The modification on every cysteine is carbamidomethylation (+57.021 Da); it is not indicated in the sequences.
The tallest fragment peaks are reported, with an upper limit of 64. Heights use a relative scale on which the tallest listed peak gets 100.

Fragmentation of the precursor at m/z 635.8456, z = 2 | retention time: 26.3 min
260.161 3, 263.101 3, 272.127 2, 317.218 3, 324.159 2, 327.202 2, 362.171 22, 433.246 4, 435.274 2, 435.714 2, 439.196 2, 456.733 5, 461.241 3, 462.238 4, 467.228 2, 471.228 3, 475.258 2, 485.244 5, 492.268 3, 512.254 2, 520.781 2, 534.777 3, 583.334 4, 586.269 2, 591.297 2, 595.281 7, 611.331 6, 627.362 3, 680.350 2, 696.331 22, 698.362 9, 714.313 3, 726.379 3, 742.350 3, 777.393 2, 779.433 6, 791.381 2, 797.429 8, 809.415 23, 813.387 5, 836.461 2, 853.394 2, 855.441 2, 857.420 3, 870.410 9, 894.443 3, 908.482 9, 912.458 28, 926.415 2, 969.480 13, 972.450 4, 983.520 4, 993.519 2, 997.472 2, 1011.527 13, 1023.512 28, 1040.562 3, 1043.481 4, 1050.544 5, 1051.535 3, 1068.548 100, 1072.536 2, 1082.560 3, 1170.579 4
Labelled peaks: y3 +GIA at 260.161 | y10 at 1072.536 | b3 +VVQ at 327.202 | b5 +FH at 611.331 | b6 +S at 698.362 | b7 +V at 797.429 | b8 +D at 912.458 | b8(2+) at 456.733 | b9 +V at 1011.527 | b10 +G at 1068.548 | b10(2+) at 534.777 | b6-H2O at 680.350 | b8-H2O at 894.443 | b9-H2O at 993.519 | b10-H2O at 1050.544 | a5 at 583.334 | int. DVG at 272.127 | int. HSVD at 439.196
Putative peptide: VVQFHSVDVGIA, probability 99%
Elemental formula: C58H91N15O17 | Precursor error: +3.9 ppm | Intensity explained: 45% | Bond coverage: 8 of 11 | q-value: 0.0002 | Protein: Acetyltransferase component of pyruvate dehydrogenase complex (pdhC, Q1D8Y6) | Protein positions: 385-396 | Termini: one end was not made by the enzyme | Residues whose order the peaks leave open: F4-H5, I11-A12

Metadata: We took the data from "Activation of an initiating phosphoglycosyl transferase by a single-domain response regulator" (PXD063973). This one is from Myxococcus xanthus DK 1622. Sample details: strain: DK1622 background; material: cells. The peptides result from digestion with trypsin. Instrument: Orbitrap Exploris 480 (fragmentation by HCD).